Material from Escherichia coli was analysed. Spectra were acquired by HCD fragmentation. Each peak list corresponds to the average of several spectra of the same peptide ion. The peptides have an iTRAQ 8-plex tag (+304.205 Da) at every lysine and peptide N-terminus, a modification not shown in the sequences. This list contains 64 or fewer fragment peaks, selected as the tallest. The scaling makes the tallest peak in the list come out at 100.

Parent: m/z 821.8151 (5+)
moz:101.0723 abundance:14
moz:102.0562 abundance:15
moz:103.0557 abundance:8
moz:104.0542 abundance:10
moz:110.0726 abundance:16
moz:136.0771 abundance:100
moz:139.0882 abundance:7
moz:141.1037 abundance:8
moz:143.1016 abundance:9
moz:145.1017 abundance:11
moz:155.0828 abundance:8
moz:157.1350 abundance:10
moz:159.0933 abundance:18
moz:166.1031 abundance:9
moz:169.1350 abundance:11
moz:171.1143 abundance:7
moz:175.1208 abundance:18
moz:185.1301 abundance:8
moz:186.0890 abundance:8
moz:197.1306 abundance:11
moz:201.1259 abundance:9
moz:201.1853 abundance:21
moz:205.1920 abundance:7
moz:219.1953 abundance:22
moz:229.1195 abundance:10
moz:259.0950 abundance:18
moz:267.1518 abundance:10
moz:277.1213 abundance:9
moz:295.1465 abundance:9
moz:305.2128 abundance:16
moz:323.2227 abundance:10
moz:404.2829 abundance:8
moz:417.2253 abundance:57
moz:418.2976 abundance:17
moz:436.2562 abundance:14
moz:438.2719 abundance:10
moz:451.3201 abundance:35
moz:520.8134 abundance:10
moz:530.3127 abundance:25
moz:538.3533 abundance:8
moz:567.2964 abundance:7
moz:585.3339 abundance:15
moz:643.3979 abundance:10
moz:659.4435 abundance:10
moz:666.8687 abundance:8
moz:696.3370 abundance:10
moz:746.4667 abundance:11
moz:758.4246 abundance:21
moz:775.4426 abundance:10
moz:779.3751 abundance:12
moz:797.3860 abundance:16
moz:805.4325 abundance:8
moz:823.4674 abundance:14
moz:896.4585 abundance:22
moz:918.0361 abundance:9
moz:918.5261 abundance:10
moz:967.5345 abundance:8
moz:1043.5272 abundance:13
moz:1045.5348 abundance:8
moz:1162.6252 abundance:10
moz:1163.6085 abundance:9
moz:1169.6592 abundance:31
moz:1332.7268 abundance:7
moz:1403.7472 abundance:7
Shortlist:
* MMETVFFALDDAEQLFAHHQPTPVTSVDLLGQGR | 0.90
Elemental formula: C176[13C]7H282N47[15N]O55S2
Calculated monoisotopic mass: 4104.0392 Da
Matched intensity: 33%
Bond coverage: 11 of 33
Stretches of unproven order: F7-V27, G31-G33
Ion assignments:
immonium Q	101.0723
immonium E	102.0562
immonium M	104.0542
immonium H	110.0726
y1	175.1208
cleaved tag	305.2128
y4	417.2253
b1	436.2562
y5	530.3127
b2	567.2964
y6	643.3979
b3	696.3370
y7	758.4246
y15-H2O²⁺	775.4426
b4-H2O	779.3751
b4	797.3860
b5	896.4585
b6	1043.5272